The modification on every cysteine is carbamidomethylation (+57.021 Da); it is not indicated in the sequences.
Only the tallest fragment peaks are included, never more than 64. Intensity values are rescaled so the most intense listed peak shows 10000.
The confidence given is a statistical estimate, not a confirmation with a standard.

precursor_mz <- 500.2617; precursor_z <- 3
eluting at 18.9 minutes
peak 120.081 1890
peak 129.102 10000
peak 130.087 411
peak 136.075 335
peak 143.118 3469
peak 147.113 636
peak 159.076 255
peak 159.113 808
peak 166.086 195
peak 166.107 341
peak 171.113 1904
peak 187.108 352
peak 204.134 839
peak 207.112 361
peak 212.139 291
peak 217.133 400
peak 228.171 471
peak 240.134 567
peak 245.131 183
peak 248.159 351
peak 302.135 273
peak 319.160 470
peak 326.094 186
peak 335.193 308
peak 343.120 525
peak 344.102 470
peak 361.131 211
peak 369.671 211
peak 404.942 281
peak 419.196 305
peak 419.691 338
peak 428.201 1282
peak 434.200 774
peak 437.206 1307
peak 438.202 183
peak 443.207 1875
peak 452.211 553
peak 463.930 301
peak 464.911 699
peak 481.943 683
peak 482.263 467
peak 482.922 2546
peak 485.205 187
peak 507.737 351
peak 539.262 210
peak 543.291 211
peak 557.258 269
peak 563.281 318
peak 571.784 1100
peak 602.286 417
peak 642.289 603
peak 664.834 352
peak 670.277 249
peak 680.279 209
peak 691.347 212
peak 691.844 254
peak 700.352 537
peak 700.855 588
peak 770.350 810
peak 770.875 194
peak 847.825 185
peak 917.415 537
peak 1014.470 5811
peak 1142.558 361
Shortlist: {"VASVKPFGACFSTK": "firm"}
Modified residues: only the fixed ones; Monoisotopic mass: 1497.7650 Da; Precursor error: -1.1 ppm; Backbone bonds with an ion: 11 of 13; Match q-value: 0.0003; Precursor neutral mass: 1497.763 Da
Peak assignments: 120.081 imm F; 129.102 y1-H2O+; 130.087 y1-NH3+; 143.118 a2+; 147.113 y1+; 159.076 internal AS; 159.113 internal SV-CO; 171.113 b2+; 187.108 internal SV; 228.171 internal VK; 240.134 b3-H2O+; 248.159 y2+; 335.193 y3+; 482.263 y4+; 507.737 y9++; 571.784 y10++; 642.289 y5+; 664.834 y12++; 680.279 internal PFGACF; 691.347 y13-H2O++; 691.844 y13-NH3++; 700.352 y13++; 700.855 y13++ iso1; 770.350 y7+; 917.415 y8+; 1014.470 y9+; 1142.558 y10+

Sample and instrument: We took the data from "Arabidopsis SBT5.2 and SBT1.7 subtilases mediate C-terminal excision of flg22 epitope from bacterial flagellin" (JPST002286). Sample conditions: organism: Arabidopsis thaliana; strain: Columbia; material: native 2D gel piece of submerged culture medium; genotype: wild type; medium: B5 liquid medium with 1% sucrose; extract: in-gel Lys-C/trypsin digest. Proteolytic enzyme: trypsin. Which instrument and fragmentation? Q Exactive and HCD.